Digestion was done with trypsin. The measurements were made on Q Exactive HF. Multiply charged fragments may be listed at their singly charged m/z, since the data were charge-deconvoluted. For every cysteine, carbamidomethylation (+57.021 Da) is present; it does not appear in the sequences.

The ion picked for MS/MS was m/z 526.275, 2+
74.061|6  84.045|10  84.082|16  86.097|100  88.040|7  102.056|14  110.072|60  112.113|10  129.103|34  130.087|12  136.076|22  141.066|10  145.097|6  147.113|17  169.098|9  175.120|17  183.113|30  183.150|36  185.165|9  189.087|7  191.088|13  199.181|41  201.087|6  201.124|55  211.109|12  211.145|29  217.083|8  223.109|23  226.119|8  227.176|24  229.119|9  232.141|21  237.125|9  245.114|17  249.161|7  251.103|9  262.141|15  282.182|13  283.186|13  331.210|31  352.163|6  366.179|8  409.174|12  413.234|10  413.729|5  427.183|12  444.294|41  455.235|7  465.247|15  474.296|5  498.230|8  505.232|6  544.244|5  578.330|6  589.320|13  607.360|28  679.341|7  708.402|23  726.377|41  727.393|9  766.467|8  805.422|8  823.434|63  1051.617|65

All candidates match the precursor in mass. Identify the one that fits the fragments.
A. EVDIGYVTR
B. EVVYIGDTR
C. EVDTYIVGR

C

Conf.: 0.99
Ion assignments: 86.10 immonium L/I, 823.43 y7, 201.12 a2, 444.29 y4, 331.21 y3, 607.36 y5, 708.40 y6, 136.08 immonium Y, 232.14 y2, 175.12 y1, 102.06 a1, 211.11 b2-H2O, 427.18 b4-H2O, 84.05 immonium E-H2O, 229.12 b2, 805.42 y7-H2O, 88.04 immonium D, 74.06 immonium T